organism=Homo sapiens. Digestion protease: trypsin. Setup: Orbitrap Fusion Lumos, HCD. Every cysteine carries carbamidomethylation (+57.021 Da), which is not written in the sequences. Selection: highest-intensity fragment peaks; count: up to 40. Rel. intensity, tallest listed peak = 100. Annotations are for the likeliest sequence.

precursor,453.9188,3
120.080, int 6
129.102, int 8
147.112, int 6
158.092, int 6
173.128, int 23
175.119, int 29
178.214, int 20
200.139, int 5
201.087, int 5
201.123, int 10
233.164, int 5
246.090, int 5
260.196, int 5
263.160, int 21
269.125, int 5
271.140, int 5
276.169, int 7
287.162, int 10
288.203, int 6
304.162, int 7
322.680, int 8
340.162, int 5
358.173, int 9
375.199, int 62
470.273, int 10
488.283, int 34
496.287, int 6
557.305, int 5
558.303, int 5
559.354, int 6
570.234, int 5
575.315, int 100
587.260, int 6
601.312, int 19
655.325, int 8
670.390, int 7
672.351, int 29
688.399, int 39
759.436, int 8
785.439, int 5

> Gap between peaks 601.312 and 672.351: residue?
The separation is 71.039, consistent with alanine (A) at residue mass 71.037.

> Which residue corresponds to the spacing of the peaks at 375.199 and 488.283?
The peaks are 113.084 apart, matching leucine or isoleucine (L/I) with residue mass 113.084.

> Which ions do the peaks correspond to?
m/z 175.12: y1 +R
m/z 304.16: y2 +E
m/z 375.20: y3 +A
m/z 488.28: y4 +I
m/z 575.32: y5 +S
m/z 688.40: y6 +L
m/z 759.44: y7 +A
m/z 470.27: b3 +LK(gg)N
m/z 601.31: b4 +M
m/z 672.35: b5 +A
m/z 785.44: b6 +L
m/z 158.09: y1-17
m/z 358.17: y3-17
m/z 557.31: y5-18
m/z 670.39: y6-18
m/z 655.33: b5-17
m/z 173.13: internal LS-28
m/z 201.09: internal AE
m/z 201.12: internal LS
m/z 246.09: internal NM

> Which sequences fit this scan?
LK(gg)NMALSIAER
Conf.: high